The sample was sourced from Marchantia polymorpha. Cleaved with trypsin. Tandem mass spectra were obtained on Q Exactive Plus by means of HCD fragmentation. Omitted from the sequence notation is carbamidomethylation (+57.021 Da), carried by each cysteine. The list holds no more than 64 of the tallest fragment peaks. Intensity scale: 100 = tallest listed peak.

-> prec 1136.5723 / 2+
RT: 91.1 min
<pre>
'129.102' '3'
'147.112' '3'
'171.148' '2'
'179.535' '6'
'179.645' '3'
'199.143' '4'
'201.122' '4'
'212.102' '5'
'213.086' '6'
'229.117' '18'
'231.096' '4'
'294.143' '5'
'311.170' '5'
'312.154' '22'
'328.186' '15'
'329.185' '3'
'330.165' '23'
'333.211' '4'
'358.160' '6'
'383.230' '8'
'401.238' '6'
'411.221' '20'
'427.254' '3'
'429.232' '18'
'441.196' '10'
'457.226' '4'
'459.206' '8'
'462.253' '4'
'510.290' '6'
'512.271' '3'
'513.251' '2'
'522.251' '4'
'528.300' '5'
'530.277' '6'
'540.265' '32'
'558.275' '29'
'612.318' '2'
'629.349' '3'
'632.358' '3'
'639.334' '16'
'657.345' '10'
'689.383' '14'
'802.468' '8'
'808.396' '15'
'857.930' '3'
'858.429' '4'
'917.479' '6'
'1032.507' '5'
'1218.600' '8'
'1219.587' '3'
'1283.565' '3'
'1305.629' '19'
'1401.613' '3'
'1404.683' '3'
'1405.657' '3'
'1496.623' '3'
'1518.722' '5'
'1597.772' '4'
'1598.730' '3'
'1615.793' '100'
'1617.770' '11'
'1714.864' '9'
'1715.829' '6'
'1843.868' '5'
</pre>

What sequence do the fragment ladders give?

Precursor m/z = 1136.5723, charge = 2+, neutral mass = 2271.130 Da.

Series: y; read from: C-terminus; start: water plus a proton (19.018):
y1 147.112: +128.094 = K
y? 333.211: +186.099 = a gap consistent with W, or S + V
y? 462.253: +129.042 = E
y? 632.358: +170.105 = a gap consistent with A + V, or G + L/I
y? 689.383: +57.025 = G
y? 802.468: +113.085 = L/I
y? 917.479: +115.011 = D
y? 1032.507: +115.028 = D
y? 1218.600: +186.093 = W
y? 1305.629: +87.029 = S
y? 1404.683: +99.054 = V
y? 1518.722: +114.039 = N
y? 1615.793: +97.071 = P
y? 1714.864: +99.071 = V
From the final y ion to the whole peptide (MH+): 557.27 = an unassigned stretch

b series, reading in from the N-terminus, initial value a proton (1.007):
b2 231.096: +230.089 = a gap consistent with E + T
b3 330.165: +99.069 = V
b4 429.232: +99.067 = V
b5 558.275: +129.043 = E
b6 657.345: +99.070 = V

Combined: <gap 230.089>VVEVPNVSWDDLG<gap 170.105>E<gap 186.099>K. These steps give only the mass of each gap. Each L may be isoleucine.

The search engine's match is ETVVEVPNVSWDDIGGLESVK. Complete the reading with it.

ET accounts for the 230.089 gap (calc. 230.090).
GL accounts for the 170.105 gap (calc. 170.106).
SV accounts for the 186.099 gap (calc. 186.100).
Its calculated mass is 2271.127 Da, and the precursor gives 2271.130.

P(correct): 0.99
Ion assignments:
ion	m/z
y15	1615.793
b5-H2O	540.265
b5	558.275
b3	330.165
b3-H2O	312.154
b4-H2O	411.221
y12	1305.629
b4	429.232
internal VE	229.117
b6-H2O	639.334
y15^2	808.396
internal VVE	328.186
y7	689.383
b6	657.345
y16	1714.864
y8	802.468
y11	1218.600
y9	917.479
a5	530.277
b2-H2O	213.086
a4	401.238
y17	1843.868
y10	1032.507
internal PN	212.102
internal VPN	311.170
y14	1518.722
b2	231.096
internal TV	201.122
y3	333.211
y16^2 M+1	858.429
y4	462.253
internal VV	199.143
y15-H2O	1597.772
y15-NH3	1598.730
y13	1404.683
internal VVEV	427.254
y16^2	857.930
y1	147.112
y6	632.358
a6	629.349
y1-H2O	129.102
internal VV-CO	171.148